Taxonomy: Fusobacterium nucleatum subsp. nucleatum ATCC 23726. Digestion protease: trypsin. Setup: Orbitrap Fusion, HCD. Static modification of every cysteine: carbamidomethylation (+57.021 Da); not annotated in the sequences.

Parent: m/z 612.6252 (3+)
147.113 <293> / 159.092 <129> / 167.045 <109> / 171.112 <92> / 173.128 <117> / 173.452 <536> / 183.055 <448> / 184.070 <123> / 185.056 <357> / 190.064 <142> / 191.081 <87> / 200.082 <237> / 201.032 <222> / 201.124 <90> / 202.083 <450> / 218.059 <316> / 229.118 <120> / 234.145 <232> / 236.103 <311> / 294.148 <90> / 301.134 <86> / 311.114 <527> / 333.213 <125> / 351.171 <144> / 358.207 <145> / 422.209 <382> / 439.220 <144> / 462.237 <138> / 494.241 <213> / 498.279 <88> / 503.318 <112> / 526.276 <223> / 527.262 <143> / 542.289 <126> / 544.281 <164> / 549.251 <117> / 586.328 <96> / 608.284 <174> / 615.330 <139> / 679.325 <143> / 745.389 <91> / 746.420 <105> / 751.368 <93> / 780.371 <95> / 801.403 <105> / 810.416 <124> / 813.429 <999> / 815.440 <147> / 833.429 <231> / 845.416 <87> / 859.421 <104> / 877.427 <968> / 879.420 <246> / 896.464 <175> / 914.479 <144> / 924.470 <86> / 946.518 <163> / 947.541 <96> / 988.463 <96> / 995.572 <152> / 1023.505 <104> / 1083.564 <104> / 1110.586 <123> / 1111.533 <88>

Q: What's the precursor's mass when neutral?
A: With 1.00728 as the proton mass, (m/z − 1.00728) × 3 = 1834.854 Da.

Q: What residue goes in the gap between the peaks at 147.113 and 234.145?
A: The separation is 87.032, consistent with serine (S) at residue mass 87.032.

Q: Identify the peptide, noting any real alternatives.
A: {"GCESGVYHLTNDGIVSK": "99%"}

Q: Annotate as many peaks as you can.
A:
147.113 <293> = y1 / 159.092 <129> = ? / 167.045 <109> = ? / 171.112 <92> = ? / 173.128 <117> = ? / 173.452 <536> = ? / 183.055 <448> = ? / 184.070 <123> = ? / 185.056 <357> = ? / 190.064 <142> = a2 / 191.081 <87> = ? / 200.082 <237> = ? / 201.032 <222> = ? / 201.124 <90> = ? / 202.083 <450> = ? / 218.059 <316> = b2 / 229.118 <120> = ? / 234.145 <232> = y2 / 236.103 <311> = ? / 294.148 <90> = ? / 301.134 <86> = ? / 311.114 <527> = ? / 333.213 <125> = y3 / 351.171 <144> = ? / 358.207 <145> = ? / 422.209 <382> = ? / 439.220 <144> = ? / 462.237 <138> = ? / 494.241 <213> = ? / 498.279 <88> = ? / 503.318 <112> = y5 / 526.276 <223> = ? / 527.262 <143> = ? / 542.289 <126> = y10 2+ / 544.281 <164> = ? / 549.251 <117> = ? / 586.328 <96> = ? / 608.284 <174> = ? / 615.330 <139> = ? / 679.325 <143> = ? / 745.389 <91> = y14 2+ / 746.420 <105> = ? / 751.368 <93> = ? / 780.371 <95> = ? / 801.403 <105> = y15-NH3 2+ / 810.416 <124> = ? / 813.429 <999> = ? / 815.440 <147> = ? / 833.429 <231> = y8 / 845.416 <87> = ? / 859.421 <104> = ? / 877.427 <968> = ? / 879.420 <246> = ? / 896.464 <175> = ? / 914.479 <144> = ? / 924.470 <86> = ? / 946.518 <163> = y9 / 947.541 <96> = ? / 988.463 <96> = ? / 995.572 <152> = ? / 1023.505 <104> = ? / 1083.564 <104> = ? / 1110.586 <123> = ? / 1111.533 <88> = ?

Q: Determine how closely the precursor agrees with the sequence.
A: The calculated m/z comes out at 612.6246, for an error of +1.0 ppm.

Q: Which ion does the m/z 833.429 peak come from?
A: m/z 833.429, ion y8, the last 8 residues (TNDGIVSK), charge 1+.

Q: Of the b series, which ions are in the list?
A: b2.

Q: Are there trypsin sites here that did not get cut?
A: No.